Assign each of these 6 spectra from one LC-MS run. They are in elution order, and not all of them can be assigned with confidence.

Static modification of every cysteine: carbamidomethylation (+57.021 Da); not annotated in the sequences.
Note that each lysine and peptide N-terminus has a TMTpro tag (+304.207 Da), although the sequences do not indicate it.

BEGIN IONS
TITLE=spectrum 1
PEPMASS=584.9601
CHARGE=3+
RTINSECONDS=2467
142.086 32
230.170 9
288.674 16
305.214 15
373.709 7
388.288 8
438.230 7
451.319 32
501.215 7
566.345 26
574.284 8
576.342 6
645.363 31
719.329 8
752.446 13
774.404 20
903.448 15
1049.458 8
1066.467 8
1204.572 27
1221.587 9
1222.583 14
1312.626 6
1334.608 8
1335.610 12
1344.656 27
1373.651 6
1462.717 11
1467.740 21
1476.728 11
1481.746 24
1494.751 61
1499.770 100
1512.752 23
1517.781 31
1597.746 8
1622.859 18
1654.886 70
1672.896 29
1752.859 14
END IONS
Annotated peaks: b2++ at 288.67, tag ion at 305.21, b5-H3PO4++ at 438.23, y1 at 451.32, y2 at 566.35, b2 at 576.34, b3-H3PO4 at 645.36, b4-H3PO4 at 774.40, b8-H3PO4 at 1204.57, parent at 1752.86
Interpretation: RDS(ph)ETVDDK
P(correct): 75%
Lower-ranked matches: RDSET(ph)VDDK [20%]
Localization is not certain.
Taxon: Rattus norvegicus

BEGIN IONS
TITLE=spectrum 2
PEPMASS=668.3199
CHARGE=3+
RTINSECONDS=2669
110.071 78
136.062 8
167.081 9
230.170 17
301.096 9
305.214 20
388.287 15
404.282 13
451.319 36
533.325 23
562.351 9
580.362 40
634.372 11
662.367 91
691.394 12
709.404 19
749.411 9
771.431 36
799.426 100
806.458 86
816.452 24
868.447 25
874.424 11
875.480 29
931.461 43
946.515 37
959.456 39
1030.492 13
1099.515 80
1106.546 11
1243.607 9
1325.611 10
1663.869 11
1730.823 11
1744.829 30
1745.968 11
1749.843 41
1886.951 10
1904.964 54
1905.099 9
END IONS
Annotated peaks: Imm-H at 110.07, tag ion at 305.21, b1 at 404.28, y1 at 451.32, b2 at 533.33, y2-H2O at 562.35, y2 at 580.36, a3 at 634.37, b3 at 662.37, y3-H2O at 691.39, y3 at 709.40, a4 at 771.43, b4 at 799.43, y4 at 806.46, y5-H3PO4 at 875.48, a5 at 931.46, y6-H3PO4 at 946.52, b5 at 959.46, b6 at 1030.49, b7-H3PO4 at 1099.52, y7-H3PO4 at 1106.55, y8-H3PO4 at 1243.61, b9-H3PO4 at 1325.61
Interpretation: VEEHCAS(ph)PEEK
P(correct): 99%
Taxon: Rattus norvegicus

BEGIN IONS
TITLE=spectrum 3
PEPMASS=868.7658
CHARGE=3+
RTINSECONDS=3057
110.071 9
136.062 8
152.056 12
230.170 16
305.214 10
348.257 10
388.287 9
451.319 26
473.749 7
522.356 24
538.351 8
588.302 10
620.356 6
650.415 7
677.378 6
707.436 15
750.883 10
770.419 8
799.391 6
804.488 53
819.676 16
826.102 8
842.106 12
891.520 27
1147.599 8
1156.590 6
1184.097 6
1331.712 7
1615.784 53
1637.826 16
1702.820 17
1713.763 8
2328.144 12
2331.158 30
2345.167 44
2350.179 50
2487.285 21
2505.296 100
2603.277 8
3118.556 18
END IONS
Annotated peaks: tag ion at 305.21, a1 at 348.26, y1 at 451.32, b6-H3PO4++ at 473.75, y2 at 522.36, b9-H3PO4++ at 588.30, y3 at 650.42, y4 at 707.44, b12-H3PO4++ at 750.88, y5 at 804.49, y6 at 891.52, y10 at 1331.71, b13-H3PO4 at 1615.78, b14-H3PO4 at 1702.82, b13 at 1713.76
Interpretation: AS(ph)SREETGAPVEDSPGQAK
P(correct): 50%
Lower-ranked matches: ASS(ph)REETGAPVEDSPGQAK [50%]
Localization is not certain.
Taxon: Rattus norvegicus

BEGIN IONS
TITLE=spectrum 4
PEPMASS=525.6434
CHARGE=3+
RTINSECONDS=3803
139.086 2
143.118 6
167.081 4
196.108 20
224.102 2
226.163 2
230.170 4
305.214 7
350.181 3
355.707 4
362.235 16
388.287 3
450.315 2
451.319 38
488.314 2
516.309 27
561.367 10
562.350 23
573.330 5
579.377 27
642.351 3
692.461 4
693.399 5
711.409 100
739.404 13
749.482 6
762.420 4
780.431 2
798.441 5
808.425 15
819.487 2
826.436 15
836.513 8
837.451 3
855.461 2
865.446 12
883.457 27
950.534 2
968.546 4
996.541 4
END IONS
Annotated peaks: S(-h2o)P-CO internal at 139.09, S(-h2o)P internal at 167.08, GS(-h2o)P internal at 224.10, y1++ at 226.16, tag ion at 305.21, b1 at 362.24, y1 at 451.32, a3 at 488.31, b3 at 516.31, y2-H2O at 561.37, y2-NH3 at 562.35, b4 at 573.33, y2 at 579.38, b5 at 642.35, y3 at 692.46, a6 at 711.41, b6 at 739.40, y4 at 749.48, a7 at 798.44, b7-H2O at 808.43, y5-NH3 at 819.49, b7 at 826.44, y5 at 836.51, a8 at 855.46, b8-H2O at 865.45, b8 at 883.46, a9 at 968.55, b9 at 996.54
Interpretation: GPGGS(-h2o)PSGLQK
P(correct): 85%
Taxon: Rattus norvegicus

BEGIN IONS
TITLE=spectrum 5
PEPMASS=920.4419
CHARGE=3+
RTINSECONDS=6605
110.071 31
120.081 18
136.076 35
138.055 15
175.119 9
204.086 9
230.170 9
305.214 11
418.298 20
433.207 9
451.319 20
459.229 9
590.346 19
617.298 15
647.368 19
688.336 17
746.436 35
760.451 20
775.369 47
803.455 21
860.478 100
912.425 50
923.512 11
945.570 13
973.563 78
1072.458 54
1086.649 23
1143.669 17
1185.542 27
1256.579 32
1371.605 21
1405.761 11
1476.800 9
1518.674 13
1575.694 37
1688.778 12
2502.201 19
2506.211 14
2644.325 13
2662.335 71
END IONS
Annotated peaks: Imm-H at 110.07, Imm-F at 120.08, y1 at 175.12, tag ion at 305.21, b1 at 418.30, LGFD internal at 433.21, y5-H3PO4 at 459.23, b3 at 590.35, y7-H3PO4 at 617.30, b4 at 647.37, y8-H3PO4 at 688.34, b5 at 746.44, y9-H3PO4 at 775.37, b6 at 803.46, b7 at 860.48, y10-H3PO4 at 912.43, a8 at 945.57, b8 at 973.56, y11-H3PO4 at 1072.46, b9 at 1086.65, b10 at 1143.67, y12-H3PO4 at 1185.54, y13-H3PO4 at 1256.58, y14-H3PO4 at 1371.61, b12 at 1405.76, b13 at 1476.80, y15-H3PO4 at 1518.67, y16-H3PO4 at 1575.69, y17-H3PO4 at 1688.78
Interpretation: IGDGVGGILGFDALCHSASAGTGS(ph)R
P(correct): 55%
Lower-ranked matches: IGDGVGGILGFDALCHSASAGT(ph)GSR [35%]; IGDGVGGILGFDALCHSAS(ph)AGTGSR [10%]
Localization is not certain.
Taxon: Rattus norvegicus

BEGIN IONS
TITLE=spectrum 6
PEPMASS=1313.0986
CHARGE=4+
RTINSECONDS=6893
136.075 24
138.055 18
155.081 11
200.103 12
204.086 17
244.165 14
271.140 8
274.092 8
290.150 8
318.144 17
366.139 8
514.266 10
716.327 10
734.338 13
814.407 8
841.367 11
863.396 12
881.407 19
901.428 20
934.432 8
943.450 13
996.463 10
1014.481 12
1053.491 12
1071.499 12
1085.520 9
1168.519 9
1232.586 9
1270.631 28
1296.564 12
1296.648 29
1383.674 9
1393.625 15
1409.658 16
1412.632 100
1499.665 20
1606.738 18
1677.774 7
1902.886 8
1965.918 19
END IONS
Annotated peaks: y2 at 290.15, y13++ at 841.37, b18++ at 1412.63
Interpretation: WQCIECKSCSLCGTSENDGASWAGLTPQDQLLFCDDCDR as its M+1 isotope
P(correct): 45%

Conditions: Derived from Rattus norvegicus. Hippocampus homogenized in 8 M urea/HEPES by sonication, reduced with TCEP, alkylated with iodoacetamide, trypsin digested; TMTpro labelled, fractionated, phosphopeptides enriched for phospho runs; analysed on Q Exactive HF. The proteins underwent trypsin digestion. The spectra were recorded on Q Exactive HF.